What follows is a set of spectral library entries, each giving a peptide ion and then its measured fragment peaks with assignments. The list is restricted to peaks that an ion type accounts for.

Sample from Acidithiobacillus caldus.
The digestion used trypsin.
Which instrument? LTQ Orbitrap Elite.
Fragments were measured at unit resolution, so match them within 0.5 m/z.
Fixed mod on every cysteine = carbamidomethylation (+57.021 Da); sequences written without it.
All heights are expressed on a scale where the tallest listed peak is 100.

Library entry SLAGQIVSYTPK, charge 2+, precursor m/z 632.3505
201.05	16	b2+
244.09	26	y2+ or a3+
301.10	11	a4+
345.17	67	y3+
439.24	17	b5-H2O+
457.19	20	b5+
508.26	27	y4+
532.26	36	y10++
552.29	22	b6-H2O+
570.28	35	b6+
595.27	53	y5+
623.32	82	parent-H2O++
651.37	19	b7-H2O+
669.38	20	b7+
694.37	100	y6+
695.35	26	y6+ isotope
756.37	48	b8+
757.37	20	b8+ isotope
807.47	69	y7+
808.44	18	y7+ isotope
901.46	25	b9-H2O+
919.47	56	b9+
920.49	20	b9+ isotope
935.48	15	y8+
992.51	53	y9+
993.48	31	y9+ isotope
1002.49	13	b10-H2O+
1020.49	30	b10+
1021.47	11	b10+ isotope
1063.58	81	y10+
1064.59	38	y10+ isotope
Match probability: 99%

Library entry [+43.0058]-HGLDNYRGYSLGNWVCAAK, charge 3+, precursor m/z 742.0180
449.20	34	y4+
548.32	46	y5+
734.44	21	y6+
848.39	22	y7+
905.45	94	y8+
906.48	48	y8+ isotope
937.47	64	y16++
994.98	22	b17-H2O++
1003.93	32	b17++
1018.53	28	y9+
1022.48	100	y18++
Match probability: 85%

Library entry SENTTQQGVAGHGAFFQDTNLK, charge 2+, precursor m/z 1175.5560
475.22	23	y4+
590.32	12	y5+
718.27	10	y6+
865.43	27	y7+
866.43	11	y7+ isotope
998.51	11	b10-H2O+
1010.58	10	y19++
1012.51	23	y8+
1013.51	12	y8+ isotope
1067.55	19	y20++
1140.56	100	y10+
1141.56	52	y10+ isotope
1210.54	29	b12+
1211.53	12	b12+ isotope
1277.61	30	y11+
1278.66	16	y11+ isotope
1334.64	68	y12+
1335.62	52	y12+ isotope
1338.60	21	b14+
1339.57	12	b14+ isotope
1405.64	75	y13+
1406.68	54	y13+ isotope
1485.64	30	b15+
1486.56	11	b15+ isotope
1561.72	36	y15+
1562.75	31	y15+ isotope
1632.66	18	b16+
1633.74	13	b16+ isotope
1672.78	10	y16-NH3+
1760.80	12	b17+
1875.74	26	b18+
1876.85	31	b18+ isotope
Match probability: 99%